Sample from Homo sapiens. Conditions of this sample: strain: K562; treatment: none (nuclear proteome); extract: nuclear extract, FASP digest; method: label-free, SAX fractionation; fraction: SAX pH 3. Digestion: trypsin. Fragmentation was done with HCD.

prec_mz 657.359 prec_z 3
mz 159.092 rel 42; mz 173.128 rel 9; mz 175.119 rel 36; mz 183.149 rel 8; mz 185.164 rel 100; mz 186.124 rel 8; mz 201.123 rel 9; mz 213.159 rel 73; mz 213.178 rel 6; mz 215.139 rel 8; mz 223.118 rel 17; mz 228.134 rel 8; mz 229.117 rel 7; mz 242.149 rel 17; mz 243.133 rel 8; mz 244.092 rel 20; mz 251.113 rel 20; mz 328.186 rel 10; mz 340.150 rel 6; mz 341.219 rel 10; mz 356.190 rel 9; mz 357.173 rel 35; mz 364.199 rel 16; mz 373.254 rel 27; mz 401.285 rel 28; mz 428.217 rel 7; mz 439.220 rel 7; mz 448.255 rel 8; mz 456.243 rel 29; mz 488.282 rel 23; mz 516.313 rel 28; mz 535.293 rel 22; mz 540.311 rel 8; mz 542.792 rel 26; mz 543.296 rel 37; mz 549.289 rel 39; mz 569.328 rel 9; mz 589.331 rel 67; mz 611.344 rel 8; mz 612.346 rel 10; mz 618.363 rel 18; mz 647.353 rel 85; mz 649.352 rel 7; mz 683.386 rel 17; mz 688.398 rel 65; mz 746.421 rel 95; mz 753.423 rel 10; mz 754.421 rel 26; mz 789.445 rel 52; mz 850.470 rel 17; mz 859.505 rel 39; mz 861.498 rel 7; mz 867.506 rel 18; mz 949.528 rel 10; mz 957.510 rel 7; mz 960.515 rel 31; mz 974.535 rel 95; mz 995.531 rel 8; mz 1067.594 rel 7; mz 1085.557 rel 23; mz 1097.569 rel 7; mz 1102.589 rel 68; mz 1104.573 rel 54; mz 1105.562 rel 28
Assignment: LVLESNPLEWTVTDVVR (99%)
Mods: none
Formula: C89H144N22O28
Calculated mass: 1969.0520 Da
Bonds covered: 9 of 16
From protein: Scm-like with four MBT domains protein 2 (SFMBT2, Q5VUG0)
Position in protein: 815-831
Neutral mass: 1969.055 Da
Order taken from the database: L1-V2, L3-L8
Interpreted peaks:
  159.092 imm. W
  175.119 y1
  185.164 a2
  213.159 b2
  373.254 y3
  488.282 y4
  589.331 y5
  688.398 y6
  789.445 y7
  957.510 y8-H2O
  995.531 b9
  1104.573 y9